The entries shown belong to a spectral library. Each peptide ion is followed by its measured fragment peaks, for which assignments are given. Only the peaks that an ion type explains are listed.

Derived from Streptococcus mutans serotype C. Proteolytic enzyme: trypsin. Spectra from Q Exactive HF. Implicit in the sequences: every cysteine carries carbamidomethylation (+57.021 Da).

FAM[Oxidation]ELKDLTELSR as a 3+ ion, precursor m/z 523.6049
120.081 <100> imm. F; 175.119 <17> y1+;
187.145 <6> LT-CO internal; 191.117 <23> a2+;
197.128 <3> LT-H2O internal; 201.123 <7> LS internal;
215.139 <6> LT internal; 219.113 <15> b2+;
262.150 <7> y2+; 277.084 <8> M[Oxidation]E internal;
348.123 <7> AM[Oxidation]E internal; 357.215 <2> LKD internal;
375.237 <16> y3+; 390.169 <5> M[Oxidation]EL internal;
481.266 <3> y8++; 486.263 <2> y4-H2O+;
504.278 <19> y4+; 537.811 <2> y9++;
605.326 <27> y5+; 643.850 <5> y11-CH4SO++;
675.851 <6> y11++; 676.353 <7> y11++ 13C;
679.365 <7> y12-CH4SO++; 711.369 <4> y12++;
711.871 <4> y12++ 13C; 833.436 <30> y7+;
851.392 <3> b7+; 900.485 <9> b8-CH4SO+;
961.532 <12> y8+; 1074.612 <5> y9+
Confidence: 0.99